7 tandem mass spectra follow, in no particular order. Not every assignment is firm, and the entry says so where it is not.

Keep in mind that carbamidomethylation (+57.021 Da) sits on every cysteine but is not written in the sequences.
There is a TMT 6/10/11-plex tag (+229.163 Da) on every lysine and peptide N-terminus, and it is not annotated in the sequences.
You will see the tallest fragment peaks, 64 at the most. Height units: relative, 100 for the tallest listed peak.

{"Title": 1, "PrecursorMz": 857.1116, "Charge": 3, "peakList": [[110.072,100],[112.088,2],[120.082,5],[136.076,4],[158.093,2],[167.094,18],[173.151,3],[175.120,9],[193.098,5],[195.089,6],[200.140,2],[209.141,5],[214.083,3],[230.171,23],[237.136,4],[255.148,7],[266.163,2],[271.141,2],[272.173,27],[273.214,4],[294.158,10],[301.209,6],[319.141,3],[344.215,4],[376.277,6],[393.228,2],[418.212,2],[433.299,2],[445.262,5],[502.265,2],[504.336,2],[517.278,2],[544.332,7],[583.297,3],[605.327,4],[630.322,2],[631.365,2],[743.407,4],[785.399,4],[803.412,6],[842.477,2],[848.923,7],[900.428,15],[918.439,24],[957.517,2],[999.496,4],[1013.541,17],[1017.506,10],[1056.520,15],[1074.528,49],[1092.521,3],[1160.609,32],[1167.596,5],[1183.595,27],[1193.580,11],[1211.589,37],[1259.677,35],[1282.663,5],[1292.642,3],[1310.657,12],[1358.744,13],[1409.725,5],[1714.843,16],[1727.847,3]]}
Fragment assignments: no assignments
Match: unknown

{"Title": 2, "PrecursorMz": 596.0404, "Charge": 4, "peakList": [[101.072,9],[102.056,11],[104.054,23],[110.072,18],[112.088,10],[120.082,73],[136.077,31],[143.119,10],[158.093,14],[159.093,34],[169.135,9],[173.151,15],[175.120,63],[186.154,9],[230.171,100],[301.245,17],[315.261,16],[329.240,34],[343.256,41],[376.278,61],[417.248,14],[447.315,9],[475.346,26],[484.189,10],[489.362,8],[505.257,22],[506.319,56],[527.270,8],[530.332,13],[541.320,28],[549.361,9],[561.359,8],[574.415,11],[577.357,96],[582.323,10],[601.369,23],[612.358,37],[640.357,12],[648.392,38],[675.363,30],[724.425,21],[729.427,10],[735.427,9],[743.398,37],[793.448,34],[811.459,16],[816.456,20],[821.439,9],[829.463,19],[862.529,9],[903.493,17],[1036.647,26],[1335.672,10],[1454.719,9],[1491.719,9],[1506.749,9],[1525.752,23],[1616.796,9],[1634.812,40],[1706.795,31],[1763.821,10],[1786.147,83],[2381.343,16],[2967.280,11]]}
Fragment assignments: 230.171 (intact tag), 577.357 (b3), 120.082 (imm(F)), 175.120 (y1), 506.319 (b2), 343.256 (b1), 648.392 (b4), 136.077 (imm(Y)), 1706.795 (b14), 675.363 (y7), 104.054 (imm(M)), 505.257 (y5), 315.261 (a1), 158.093 (y1-NH3), 112.088 (imm(R-NH3)), 1763.821 (b15), 735.427 (b5), 549.361 (a3)
Match: IYAASTNAFINTGDGLGMAAR and a calcium ion in place of two protons (+37.947 Da), position not fixed by the fragments 40%

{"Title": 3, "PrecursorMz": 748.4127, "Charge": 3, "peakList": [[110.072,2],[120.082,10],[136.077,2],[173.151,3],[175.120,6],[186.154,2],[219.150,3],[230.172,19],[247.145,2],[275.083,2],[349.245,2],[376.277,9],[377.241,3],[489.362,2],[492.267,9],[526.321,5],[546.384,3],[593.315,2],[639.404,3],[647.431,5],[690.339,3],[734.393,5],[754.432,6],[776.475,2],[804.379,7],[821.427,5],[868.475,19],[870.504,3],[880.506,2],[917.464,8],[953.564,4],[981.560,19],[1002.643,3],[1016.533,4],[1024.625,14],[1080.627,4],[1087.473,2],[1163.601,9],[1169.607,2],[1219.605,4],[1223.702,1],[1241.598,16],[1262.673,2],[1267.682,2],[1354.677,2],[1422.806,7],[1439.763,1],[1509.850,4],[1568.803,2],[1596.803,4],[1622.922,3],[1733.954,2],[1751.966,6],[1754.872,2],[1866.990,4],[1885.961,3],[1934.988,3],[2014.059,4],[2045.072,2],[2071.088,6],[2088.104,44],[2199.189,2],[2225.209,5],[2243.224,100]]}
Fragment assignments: 2243.224 (precursor), 230.172 (intact tag), 1241.598 (b9), 120.082 (imm(F)), 376.277 (y1), 492.267 (b2), 1422.806 (y11), 1751.966 (y14), 647.431 (y4), 821.427 (b5), 734.393 (b4), 1866.990 (y15), 1596.803 (b12), 1509.850 (y12), 1622.922 (y13), 546.384 (y3), 1002.643 (y7), 377.241 (b1), 349.245 (a1), 1568.803 (a12), 1733.954 (y14-H2O), 776.475 (y5), 1354.677 (b10), 1754.872 (b14), 593.315 (a3), 489.362 (y2)
Match: FDELSPSVDLLETGIK and a sodium ion in place of a proton (+21.982 Da), position not fixed by the fragments 90%

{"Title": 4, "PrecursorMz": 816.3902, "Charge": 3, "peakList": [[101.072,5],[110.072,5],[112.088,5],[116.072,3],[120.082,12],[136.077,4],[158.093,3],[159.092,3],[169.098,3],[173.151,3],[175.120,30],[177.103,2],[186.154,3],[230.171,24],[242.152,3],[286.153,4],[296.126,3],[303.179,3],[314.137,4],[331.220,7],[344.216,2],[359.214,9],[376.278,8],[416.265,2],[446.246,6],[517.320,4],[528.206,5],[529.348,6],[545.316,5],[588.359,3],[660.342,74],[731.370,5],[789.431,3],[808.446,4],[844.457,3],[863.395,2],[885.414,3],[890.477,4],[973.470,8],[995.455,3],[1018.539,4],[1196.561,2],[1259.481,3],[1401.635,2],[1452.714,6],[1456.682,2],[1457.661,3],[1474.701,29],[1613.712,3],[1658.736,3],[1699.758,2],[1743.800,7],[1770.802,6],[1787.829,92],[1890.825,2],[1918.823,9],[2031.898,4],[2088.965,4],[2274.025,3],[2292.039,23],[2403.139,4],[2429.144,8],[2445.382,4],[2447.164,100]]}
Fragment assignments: 2447.164 (precursor), 1787.829 (y15), 660.342 (b4), 175.120 (y1), 1474.701 (y12), 230.171 (intact tag), 120.082 (imm(F)), 359.214 (b1), 1918.823 (b15), 973.470 (b7), 331.220 (a1), 529.348 (y4), 446.246 (b2), 1770.802 (y15-NH3), 112.088 (imm(R-NH3)), 545.316 (b3), 101.072 (imm(Q)), 2031.898 (b16), 314.137 (internal DPT), 1018.539 (y8), 2088.965 (y18), 890.477 (y7), 286.153 (y2-NH3), 517.320 (a3), 296.126 (internal DPT-H2O), 303.179 (y2), 158.093 (y1-NH3), 789.431 (y6), 885.414 (y15-H2O^2+), 242.152 (internal LQ), 1658.736 (b13), 416.265 (y3), 1456.682 (y12-H2O), 1890.825 (a15)
Match: ESVDPTDAFSEQTMELLQR, carrying a sodium ion in place of a proton (+21.982 Da) at an undetermined site 90%

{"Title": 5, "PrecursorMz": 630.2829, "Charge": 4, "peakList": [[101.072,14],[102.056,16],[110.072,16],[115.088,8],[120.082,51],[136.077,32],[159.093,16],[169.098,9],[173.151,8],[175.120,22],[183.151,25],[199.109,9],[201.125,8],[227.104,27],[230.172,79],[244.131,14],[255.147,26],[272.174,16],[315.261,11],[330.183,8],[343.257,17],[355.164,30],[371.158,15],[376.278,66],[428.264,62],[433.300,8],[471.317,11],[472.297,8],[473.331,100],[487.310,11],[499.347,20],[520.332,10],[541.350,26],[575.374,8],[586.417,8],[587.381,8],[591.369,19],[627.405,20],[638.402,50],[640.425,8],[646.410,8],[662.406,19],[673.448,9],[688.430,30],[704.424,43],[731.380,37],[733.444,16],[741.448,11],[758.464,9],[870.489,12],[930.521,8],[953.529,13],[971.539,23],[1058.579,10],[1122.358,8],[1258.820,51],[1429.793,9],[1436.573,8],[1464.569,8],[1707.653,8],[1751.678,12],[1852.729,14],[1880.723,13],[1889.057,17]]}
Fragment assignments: 230.172 (intact tag), 428.264 (y4), 638.402 (y6), 731.380 (b5), 136.077 (imm(Y)), 255.147 (y2-NH3), 541.350 (y5), 175.120 (y1), 343.257 (b1), 102.056 (imm(E)), 159.093 (imm(W)), 272.174 (y2), 1852.729 (a14), 1880.723 (b14), 1751.678 (b13), 315.261 (a1), 472.297 (b2), 1436.573 (a10), 1464.569 (b10)
Match: IESGDYGWCEETGEPIGVPR and a calcium ion in place of two protons (+37.947 Da), position not fixed by the fragments 90%

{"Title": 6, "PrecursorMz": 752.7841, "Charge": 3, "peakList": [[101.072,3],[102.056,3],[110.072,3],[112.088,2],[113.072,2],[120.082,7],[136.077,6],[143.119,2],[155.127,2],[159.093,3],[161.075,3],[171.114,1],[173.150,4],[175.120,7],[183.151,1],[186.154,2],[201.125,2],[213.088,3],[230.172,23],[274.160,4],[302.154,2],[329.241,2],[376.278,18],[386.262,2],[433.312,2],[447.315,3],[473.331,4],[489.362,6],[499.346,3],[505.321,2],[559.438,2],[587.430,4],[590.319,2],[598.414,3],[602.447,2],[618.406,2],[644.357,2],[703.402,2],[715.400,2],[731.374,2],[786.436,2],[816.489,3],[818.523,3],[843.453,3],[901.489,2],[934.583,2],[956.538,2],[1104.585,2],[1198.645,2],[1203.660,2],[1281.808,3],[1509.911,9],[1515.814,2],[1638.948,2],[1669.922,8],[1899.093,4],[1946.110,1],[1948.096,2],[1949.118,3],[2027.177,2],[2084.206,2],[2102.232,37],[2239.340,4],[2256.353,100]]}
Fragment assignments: 2256.353 (precursor), 230.172 (intact tag), 376.278 (y1), 1509.911 (b9), 1669.922 (y12), 136.077 (imm(Y)), 587.430 (b1), 102.056 (imm(E)), 1638.948 (b10), 559.438 (a1), 505.321 (y2), 618.406 (y3), 934.583 (b4)
Match: KPYSVILLDEIEK plus a sodium ion in place of a proton (+21.982 Da), site not determined 90%

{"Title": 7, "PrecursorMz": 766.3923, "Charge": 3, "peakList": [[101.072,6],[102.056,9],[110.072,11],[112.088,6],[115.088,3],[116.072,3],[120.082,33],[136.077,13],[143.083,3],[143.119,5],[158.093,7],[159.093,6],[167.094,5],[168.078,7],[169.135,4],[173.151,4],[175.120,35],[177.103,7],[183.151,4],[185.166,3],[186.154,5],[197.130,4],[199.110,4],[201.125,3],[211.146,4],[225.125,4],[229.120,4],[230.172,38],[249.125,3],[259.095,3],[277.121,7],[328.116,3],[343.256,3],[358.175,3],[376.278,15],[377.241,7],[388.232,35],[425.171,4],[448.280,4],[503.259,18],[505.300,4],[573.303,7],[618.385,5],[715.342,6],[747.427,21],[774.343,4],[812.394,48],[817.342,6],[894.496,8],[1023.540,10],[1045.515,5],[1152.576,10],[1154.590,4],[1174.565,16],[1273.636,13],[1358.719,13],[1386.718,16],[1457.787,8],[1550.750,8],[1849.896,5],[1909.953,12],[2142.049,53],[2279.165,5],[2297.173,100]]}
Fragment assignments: 2297.173 (precursor), 812.394 (y8), 230.172 (intact tag), 388.232 (y4), 175.120 (y1), 120.082 (imm(F)), 747.427 (b5), 503.259 (y5), 1174.565 (b8), 1386.718 (b10), 1358.719 (a10), 1273.636 (b9), 1909.953 (b15), 1023.540 (b7), 102.056 (imm(E)), 894.496 (b6), 1550.750 (y14), 277.121 (internal EF), 158.093 (y1-NH3), 377.241 (b1), 715.342 (y7), 112.088 (imm(R-NH3)), 618.385 (b4), 1849.896 (y17), 169.135 (internal VP-CO), 505.300 (b3), 448.280 (b2), 197.130 (internal VP), 425.171 (internal PPDD), 328.116 (internal PDD), 249.125 (internal EF-CO), 115.088 (internal AA-CO), 358.175 (y7^2+), 143.083 (internal AA)
Match: FAGLEFEEVLVPPDDAAAR, carrying a sodium ion in place of a proton (+21.982 Da) at an undetermined site 90%

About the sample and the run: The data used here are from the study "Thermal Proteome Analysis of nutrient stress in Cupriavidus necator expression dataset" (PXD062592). Organism of origin: Cupriavidus necator H16. Proteolytic enzyme: trypsin. The experiment used Q Exactive as its mass spectrometer. Charge deconvolution was applied to those fragments whose charge was readable.